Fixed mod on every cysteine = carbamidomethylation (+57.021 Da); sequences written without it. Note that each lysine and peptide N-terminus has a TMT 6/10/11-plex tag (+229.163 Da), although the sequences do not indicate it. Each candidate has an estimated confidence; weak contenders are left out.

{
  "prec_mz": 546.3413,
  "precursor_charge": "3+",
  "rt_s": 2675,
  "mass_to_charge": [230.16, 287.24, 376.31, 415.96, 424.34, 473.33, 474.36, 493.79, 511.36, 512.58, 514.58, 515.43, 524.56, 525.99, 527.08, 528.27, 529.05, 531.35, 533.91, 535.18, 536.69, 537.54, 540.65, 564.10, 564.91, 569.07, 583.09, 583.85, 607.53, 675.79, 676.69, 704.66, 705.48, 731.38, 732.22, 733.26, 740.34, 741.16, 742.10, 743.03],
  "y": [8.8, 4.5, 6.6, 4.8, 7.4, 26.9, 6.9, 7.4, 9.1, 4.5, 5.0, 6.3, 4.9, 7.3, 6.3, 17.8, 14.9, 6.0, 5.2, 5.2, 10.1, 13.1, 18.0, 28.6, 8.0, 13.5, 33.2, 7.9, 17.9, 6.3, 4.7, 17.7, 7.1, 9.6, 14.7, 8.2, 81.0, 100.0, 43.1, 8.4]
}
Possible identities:
1. GHSPAQKPK (confidence 99%)
Mods: only the fixed ones
Formula: C65[13C]12H128N17[15N]3O18
Explained intensity: 27%
Organism: Homo sapiens
What each peak is: b1 = 287.24 | y1 = 376.31 | b2 = 424.34 | y2 = 473.33 | y2 iso1 = 474.36 | b3 = 511.36 | y5^2 = 515.43 | p-H2O^3 = 540.65 | y6^2 = 564.10 | b7^2 = 583.09 | y7^2 = 607.53

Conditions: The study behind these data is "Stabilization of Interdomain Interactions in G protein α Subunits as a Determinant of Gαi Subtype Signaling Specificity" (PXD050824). Sampled organism(s): Homo sapiens. Cleaved with trypsin. Spectra were acquired by CID fragmentation; the instrument was Orbitrap Fusion. Low-resolution MS/MS; allow 0.5 m/z on fragment masses.